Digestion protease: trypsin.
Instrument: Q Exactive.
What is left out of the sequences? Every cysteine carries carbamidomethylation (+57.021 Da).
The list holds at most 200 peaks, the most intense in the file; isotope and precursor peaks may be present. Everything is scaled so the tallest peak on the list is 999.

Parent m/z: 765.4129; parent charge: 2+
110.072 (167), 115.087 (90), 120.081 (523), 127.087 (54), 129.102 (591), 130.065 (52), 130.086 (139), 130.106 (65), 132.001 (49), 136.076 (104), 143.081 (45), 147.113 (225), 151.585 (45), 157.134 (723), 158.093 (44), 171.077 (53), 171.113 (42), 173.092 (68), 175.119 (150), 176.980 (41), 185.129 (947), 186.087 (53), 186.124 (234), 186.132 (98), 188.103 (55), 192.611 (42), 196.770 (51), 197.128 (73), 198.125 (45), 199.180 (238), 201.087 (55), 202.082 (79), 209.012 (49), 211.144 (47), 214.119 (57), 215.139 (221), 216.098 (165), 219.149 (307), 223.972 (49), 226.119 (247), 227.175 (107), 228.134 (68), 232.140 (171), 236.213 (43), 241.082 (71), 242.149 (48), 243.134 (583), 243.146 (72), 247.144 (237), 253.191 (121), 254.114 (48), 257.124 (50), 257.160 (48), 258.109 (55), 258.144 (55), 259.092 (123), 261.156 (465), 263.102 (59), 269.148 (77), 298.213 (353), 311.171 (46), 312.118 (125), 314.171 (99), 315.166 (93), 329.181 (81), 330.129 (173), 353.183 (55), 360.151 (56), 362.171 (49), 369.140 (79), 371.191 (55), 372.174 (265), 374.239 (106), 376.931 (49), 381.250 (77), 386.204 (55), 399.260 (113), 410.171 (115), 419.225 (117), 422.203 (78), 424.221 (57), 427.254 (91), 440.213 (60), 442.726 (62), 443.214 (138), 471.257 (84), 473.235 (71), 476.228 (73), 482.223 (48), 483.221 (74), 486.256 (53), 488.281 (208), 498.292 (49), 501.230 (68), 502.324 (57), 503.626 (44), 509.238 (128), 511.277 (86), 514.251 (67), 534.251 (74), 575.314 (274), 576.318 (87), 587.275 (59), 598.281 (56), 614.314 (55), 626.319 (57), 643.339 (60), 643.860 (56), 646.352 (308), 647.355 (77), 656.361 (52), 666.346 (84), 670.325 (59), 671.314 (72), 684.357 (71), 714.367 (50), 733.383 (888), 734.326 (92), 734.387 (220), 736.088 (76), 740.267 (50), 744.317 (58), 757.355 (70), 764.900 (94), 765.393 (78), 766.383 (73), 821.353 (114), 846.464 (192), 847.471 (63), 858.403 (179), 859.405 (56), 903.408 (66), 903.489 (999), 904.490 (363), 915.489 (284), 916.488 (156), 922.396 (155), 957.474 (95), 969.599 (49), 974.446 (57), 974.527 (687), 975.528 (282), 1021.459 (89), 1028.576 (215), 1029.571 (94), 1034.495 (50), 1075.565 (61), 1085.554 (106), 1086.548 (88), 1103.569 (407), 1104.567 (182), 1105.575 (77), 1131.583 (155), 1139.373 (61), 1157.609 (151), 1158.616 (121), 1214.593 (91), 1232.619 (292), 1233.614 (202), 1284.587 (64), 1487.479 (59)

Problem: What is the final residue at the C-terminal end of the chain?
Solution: Lysine (K).

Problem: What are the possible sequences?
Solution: ALLEEAGLSASNINK
Conf.: 99%
Not ruled out: none found

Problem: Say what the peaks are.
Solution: 903.489 = y(9), 185.129 = b(2), 733.383 = y(7), 157.134 = a(2), 974.527 = y(10), 129.102 = y(1)-H2O, 243.134 = internal-LE, 261.156 = y(2), 1103.569 = y(11), 904.490 = y(9) iso1, 298.213 = b(3), 646.352 = y(6), 1232.619 = y(12), 975.528 = y(10) iso1, 575.314 = y(5), 372.174 = internal-LEE, 199.180 = internal-LL-CO, 147.113 = y(1), 215.139 = internal-LE-CO, 734.387 = y(7) iso1, 488.281 = y(4), 1233.614 = y(12) iso1, 846.464 = y(8), 1104.567 = y(11) iso1, 330.129 = internal-EEA, 130.086 = y(1)-NH3, 443.214 = internal-LEEA, 312.118 = internal-EEA-H2O, 259.092 = internal-EE, 399.260 = a(4), 227.175 = internal-LL, 374.239 = y(3), 1085.554 = y(11)-H2O, 186.132 = b(2) iso1, 315.166 = internal-SNI, 427.254 = b(4), 1214.593 = y(12)-H2O, 1086.548 = y(11)-H2O iso1, 576.318 = y(5) iso1, 666.346 = b(7)-H2O, 471.257 = y(4)-NH3, 329.181 = internal-AGLS, 202.082 = internal-SN, 647.355 = y(6) iso1, 1105.575 = y(11) iso2, 243.146 = y(2)-H2O, 241.082 = internal-EE-H2O, 684.357 = b(7), 173.092 = internal-EA-CO, 228.134 = internal-NI, 130.106 = y(1)-H2O iso1, 847.471 = y(8) iso1, 360.151 = internal-SASN, 371.191 = internal-EAGL, 386.204 = internal-ASNI, 258.144 = internal-GLS, 258.109 = internal-EAG, 201.087 = internal-EA, 656.361 = a(7), 242.149 = internal-AGL, 171.113 = internal-GL

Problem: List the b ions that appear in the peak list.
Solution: b2, b3, b4 and b7.

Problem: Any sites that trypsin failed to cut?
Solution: None were missed.

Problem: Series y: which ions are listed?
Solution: y1, y2, y3, y4, y5, y6, y7, y8, y9, y10, y11 and y12.